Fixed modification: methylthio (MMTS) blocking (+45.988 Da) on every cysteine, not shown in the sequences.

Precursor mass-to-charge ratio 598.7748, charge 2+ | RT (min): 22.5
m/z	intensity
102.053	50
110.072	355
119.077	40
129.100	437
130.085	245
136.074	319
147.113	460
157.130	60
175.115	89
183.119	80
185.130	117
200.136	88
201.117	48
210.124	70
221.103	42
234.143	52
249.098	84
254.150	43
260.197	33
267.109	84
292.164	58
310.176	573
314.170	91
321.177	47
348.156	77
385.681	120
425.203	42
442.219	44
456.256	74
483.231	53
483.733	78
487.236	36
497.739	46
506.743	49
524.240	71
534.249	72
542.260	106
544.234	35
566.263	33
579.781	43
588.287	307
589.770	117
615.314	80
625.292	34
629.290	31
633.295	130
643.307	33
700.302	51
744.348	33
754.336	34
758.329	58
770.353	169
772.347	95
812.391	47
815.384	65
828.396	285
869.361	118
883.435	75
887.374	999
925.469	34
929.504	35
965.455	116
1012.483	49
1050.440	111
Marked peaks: 102.053 = a1, 130.085 = y1-NH3, 136.074 = imm. Y, 147.113 = y1, 292.164 = y2-H2O, 310.176 = y2, 425.203 = y3, 534.249 = y8²⁺, 544.234 = b4, 589.770 = parent-H2O²⁺, 615.314 = a5, 625.292 = b5-H2O, 643.307 = b5, 744.348 = a6, 754.336 = b6-H2O, 772.347 = b6, 869.361 = b7-H2O, 887.374 = b7, 1050.440 = b8
Suggested sequence: EEREVEDYK 99%
Monoisotopic mass: 1195.5357 Da
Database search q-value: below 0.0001
Species: Gallus gallus
Precursor neutral mass: 1195.535 Da
Order not shown by the fragments: E2-E4
Looks chimeric with: LAELHNQSER [z=2] - 185.130 = b2, 314.170 = b3, 633.295 = y5, 770.353 = y6, 883.435 = y7, 1012.483 = y8

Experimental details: The biological material was derived from Gallus gallus. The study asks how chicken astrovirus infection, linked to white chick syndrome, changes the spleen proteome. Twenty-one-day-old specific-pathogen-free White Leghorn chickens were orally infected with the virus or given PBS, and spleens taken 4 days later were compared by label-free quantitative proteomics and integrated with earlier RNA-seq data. Sample details: strain: specific-pathogen-free White Leghorn; material: spleen; time: 4 days post-infection. Digestion of the proteins employed trypsin. MS/MS acquired on Q Exactive.